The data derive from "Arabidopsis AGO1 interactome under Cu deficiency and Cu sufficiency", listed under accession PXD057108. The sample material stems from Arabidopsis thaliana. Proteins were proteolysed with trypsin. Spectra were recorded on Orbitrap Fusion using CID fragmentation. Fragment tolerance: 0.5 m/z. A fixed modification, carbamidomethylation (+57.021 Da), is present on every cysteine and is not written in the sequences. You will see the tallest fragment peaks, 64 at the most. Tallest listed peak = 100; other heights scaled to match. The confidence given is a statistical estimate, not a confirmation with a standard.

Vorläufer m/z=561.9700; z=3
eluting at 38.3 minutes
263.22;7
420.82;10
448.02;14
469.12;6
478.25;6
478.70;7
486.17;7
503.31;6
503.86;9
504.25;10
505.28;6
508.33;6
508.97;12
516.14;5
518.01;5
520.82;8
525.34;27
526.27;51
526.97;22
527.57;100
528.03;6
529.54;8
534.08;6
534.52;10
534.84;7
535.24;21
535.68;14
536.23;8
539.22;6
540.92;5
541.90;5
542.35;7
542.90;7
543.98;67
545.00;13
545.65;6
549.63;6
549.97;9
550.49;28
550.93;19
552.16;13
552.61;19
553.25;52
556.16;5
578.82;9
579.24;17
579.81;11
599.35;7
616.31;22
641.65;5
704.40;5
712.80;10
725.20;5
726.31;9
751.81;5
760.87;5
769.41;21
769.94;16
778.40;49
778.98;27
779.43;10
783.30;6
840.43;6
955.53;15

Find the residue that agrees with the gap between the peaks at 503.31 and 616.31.
Observed difference: 113.00. Matching residue: leucine or isoleucine (L/I). Residue mass: 113.08.

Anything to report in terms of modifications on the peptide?
No modification to report.

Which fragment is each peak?
y6+	726.31
y7+	840.43
y7++	420.82
y8+	955.53
y8++	478.25
y9++	535.24
y14++	778.40
b5+	503.31
b6+	616.31
b13++	712.80
b5-NH3+	486.17
b6-NH3+	599.35
b11-H2O++	578.82
b14++ or y14-H2O++	769.41

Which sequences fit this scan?
KSADTLIDNDTHLIK - confident